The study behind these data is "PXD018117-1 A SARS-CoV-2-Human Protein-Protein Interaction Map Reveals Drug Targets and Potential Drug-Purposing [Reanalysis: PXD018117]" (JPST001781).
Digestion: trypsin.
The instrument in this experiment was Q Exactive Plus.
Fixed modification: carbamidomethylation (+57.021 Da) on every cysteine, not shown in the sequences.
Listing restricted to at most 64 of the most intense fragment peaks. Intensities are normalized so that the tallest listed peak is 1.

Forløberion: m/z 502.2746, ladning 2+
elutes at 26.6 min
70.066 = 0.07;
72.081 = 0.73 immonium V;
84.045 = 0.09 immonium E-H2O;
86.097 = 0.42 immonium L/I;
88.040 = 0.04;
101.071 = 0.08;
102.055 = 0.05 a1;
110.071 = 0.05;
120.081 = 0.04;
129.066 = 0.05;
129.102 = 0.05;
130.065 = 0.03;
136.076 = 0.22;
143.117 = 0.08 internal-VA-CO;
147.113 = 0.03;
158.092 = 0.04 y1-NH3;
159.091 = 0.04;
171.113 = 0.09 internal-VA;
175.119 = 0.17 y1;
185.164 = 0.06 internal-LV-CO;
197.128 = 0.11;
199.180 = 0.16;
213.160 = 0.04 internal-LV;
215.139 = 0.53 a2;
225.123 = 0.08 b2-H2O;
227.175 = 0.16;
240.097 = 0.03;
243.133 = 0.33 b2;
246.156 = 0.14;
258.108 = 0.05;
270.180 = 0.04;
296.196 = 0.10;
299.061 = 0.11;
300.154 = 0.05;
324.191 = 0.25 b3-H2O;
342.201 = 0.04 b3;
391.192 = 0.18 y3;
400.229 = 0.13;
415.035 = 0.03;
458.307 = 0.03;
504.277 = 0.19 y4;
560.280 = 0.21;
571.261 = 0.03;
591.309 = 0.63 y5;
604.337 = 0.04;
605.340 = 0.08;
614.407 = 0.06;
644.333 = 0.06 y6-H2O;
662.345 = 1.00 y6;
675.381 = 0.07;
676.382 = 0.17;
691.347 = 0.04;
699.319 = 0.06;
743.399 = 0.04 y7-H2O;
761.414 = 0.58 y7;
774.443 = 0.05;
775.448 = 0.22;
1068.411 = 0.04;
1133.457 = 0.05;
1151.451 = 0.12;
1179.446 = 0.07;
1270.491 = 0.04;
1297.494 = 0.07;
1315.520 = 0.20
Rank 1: ELVASLSER 99%
Chemical formula: C42H74N12O16 | Order not fixed by the main ion series: E1-L2, S7-E8